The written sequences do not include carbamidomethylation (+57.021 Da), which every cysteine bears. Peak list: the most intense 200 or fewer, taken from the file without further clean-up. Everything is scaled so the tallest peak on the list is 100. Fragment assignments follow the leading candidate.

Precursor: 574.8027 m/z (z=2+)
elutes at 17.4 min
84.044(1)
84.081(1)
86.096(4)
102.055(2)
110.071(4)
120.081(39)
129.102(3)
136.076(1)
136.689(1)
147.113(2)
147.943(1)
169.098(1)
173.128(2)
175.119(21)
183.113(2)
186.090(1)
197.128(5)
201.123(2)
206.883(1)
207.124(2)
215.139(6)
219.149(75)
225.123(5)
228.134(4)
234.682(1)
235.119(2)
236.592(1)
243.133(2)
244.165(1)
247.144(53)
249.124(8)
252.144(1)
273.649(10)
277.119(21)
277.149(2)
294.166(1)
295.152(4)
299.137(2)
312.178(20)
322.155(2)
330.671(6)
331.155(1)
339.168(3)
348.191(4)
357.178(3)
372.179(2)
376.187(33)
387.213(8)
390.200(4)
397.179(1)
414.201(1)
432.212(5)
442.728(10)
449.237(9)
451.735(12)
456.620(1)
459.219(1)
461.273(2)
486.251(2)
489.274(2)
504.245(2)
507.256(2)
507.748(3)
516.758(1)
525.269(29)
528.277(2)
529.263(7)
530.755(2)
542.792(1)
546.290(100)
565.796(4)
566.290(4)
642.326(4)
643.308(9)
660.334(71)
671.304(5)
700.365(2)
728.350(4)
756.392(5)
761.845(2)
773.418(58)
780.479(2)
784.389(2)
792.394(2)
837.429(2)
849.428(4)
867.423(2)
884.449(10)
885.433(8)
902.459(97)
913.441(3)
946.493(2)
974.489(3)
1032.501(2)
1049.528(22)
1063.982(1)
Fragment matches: imm E-H2O at 84.044; imm L/I at 86.096; imm E at 102.055; imm H at 110.071; imm F at 120.081; y1 at 175.119; int(PH-CO) at 207.124; int(EI-CO) at 215.139; a2 at 219.149; int(EI-H2O) at 225.123; int(IN) at 228.134; int(PH) at 235.119; int(EI) at 243.133; b2 at 247.144; int(FE-CO) at 249.124; y4++ at 273.649; int(FE) at 277.119; y2-H2O at 294.166; y2-NH3 at 295.152; y2 at 312.178; y5-NH3++ at 322.155; y5++ at 330.671; int(EIN-H2O) at 339.168; a3 at 348.191; int(EIN) at 357.178; int(PHH) at 372.179; b3 at 376.187; y6++ at 387.213; y3-NH3 at 432.212; y7-H2O++ at 442.728; y3 at 449.237; y7++ at 451.735; b4 at 489.274; int(FEIN) at 504.245; y8-NH3++ at 516.758; y8++ at 525.269; y4-H2O at 528.277; y4-NH3 at 529.263; y4 at 546.290; p-H2O++ at 565.796; p-NH3++ at 566.290; y5-NH3 at 643.308; y5 at 660.334; b6 at 700.365; y6-NH3 at 756.392; y6 at 773.418; b7 at 837.429; y7-H2O at 884.449; y7-NH3 at 885.433; y7 at 902.459; a8 at 946.493; b8 at 974.489; y8-NH3 at 1032.501; y8 at 1049.528
Match: VFEINPHHR - 99%
PTMs: none; Molecular formula: C52H77N17O13; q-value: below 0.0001; From protein: Heat shock protein 90, putative (TGME49_244560, A0A125YHZ8); Position in protein: 728-736; Organism: Toxoplasma gondii; Precursor neutral mass: 1147.591 Da

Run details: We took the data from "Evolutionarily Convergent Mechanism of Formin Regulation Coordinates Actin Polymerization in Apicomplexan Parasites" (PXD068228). This one is from Toxoplasma gondii ME49. Recorded for this sample: strain: ME49; extract: in-gel tryptic digest. Digest: trypsin. Data acquired on Orbitrap Eclipse.